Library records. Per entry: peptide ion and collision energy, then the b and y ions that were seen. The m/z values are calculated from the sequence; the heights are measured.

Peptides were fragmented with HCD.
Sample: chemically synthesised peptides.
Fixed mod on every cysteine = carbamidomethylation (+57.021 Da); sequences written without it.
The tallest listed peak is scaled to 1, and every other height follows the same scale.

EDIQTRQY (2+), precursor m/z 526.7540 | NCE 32
182.081 | 0.140 "y1" / 245.077 | 0.390 "b2" / 310.140 | 0.040 "y2"
348.177 | 0.020 "y5++" / 358.161 | 0.030 "b3" / 404.719 | 0.020 "y6++"
466.241 | 0.230 "y3" / 567.289 | 0.900 "y4" / 695.347 | 1.000 "y5"
743.368 | 0.080 "b6" / 808.431 | 0.290 "y6" / 871.427 | 0.040 "b7"
923.458 | 0.110 "y7"

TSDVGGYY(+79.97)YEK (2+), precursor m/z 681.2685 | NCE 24
147.113 | 0.030 "y1" / 189.087 | 0.110 "b2" / 304.114 | 0.400 "b3"
403.182 | 0.150 "b4" / 439.219 | 0.020 "y3" / 460.204 | 0.060 "b5"
480.181 | 0.020 "y7++" / 517.225 | 0.010 "b6" / 529.715 | 0.040 "y8++"
587.229 | 0.050 "y9++" / 630.745 | 0.040 "y10++" / 680.289 | 0.010 "b7"
682.248 | 0.070 "y4" / 845.312 | 0.060 "y5" / 902.333 | 0.220 "y6"
923.318 | 0.010 "b8" / 959.355 | 1.000 "y7" / 1058.423 | 0.160 "y8"
1173.450 | 0.210 "y9" / 1215.424 | 0.020 "b10" / 1260.482 | 0.020 "y10"

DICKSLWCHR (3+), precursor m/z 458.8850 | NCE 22
175.119 | 0.020 "y1" / 229.118 | 0.090 "b2" / 236.608 | 0.020 "y3++"
312.178 | 0.050 "y2" / 329.648 | 0.050 "y4++" / 386.190 | 0.010 "y5++"
389.149 | 0.020 "b3" / 429.706 | 0.030 "y6++" / 452.223 | 0.020 "b7++"
472.209 | 0.150 "y3" / 493.753 | 0.090 "y7++" / 573.768 | 1.000 "y8++"
604.276 | 0.020 "b5" / 630.310 | 0.020 "y9++" / 658.288 | 0.070 "y4"
717.360 | 0.030 "b6" / 858.404 | 0.030 "y6"

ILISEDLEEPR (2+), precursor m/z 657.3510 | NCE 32
175.119 | 0.030 "y1" / 227.175 | 0.950 "b2" / 272.172 | 0.390 "y2"
340.259 | 0.050 "b3" / 401.214 | 0.100 "y3" / 427.292 | 0.020 "b4"
530.257 | 0.120 "y4" / 544.267 | 0.020 "y9++" / 643.341 | 0.230 "y5"
671.361 | 0.010 "b6" / 758.368 | 0.220 "y6" / 887.411 | 0.210 "y7"
974.443 | 1.000 "y8" / 1087.527 | 0.740 "y9" / 1200.611 | 0.080 "y10"

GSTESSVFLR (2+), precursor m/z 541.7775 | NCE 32
145.061 | 0.040 "b2" / 175.119 | 0.120 "y1" / 246.108 | 0.020 "b3"
288.203 | 0.100 "y2" / 375.151 | 0.010 "b4" / 435.271 | 0.280 "y3"
469.751 | 0.010 "y8++" / 534.340 | 0.170 "y4" / 621.372 | 0.370 "y5"
708.404 | 1.000 "y6" / 837.446 | 0.350 "y7" / 938.494 | 0.110 "y8"

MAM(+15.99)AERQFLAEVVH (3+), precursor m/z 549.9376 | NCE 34
156.077 | 1.000 "y1" / 203.085 | 0.130 "b2" / 255.145 | 0.260 "y2"
350.120 | 0.040 "b3" / 354.214 | 0.060 "y3" / 417.683 | 0.040 "b7++"
483.256 | 0.060 "y4" / 491.218 | 0.030 "b8++" / 549.806 | 0.040 "y9++"
554.293 | 0.110 "y5" / 614.328 | 0.030 "y10++" / 649.846 | 0.090 "y11++"
667.377 | 0.040 "y6" / 706.301 | 0.010 "b6" / 723.364 | 0.080 "y12++"
758.882 | 0.080 "y13++" / 814.446 | 0.010 "y7" / 834.360 | 0.030 "b7"
981.428 | 0.030 "b8" / 1227.648 | 0.020 "y10" / 1294.592 | 0.010 "b11"
1298.685 | 0.020 "y11"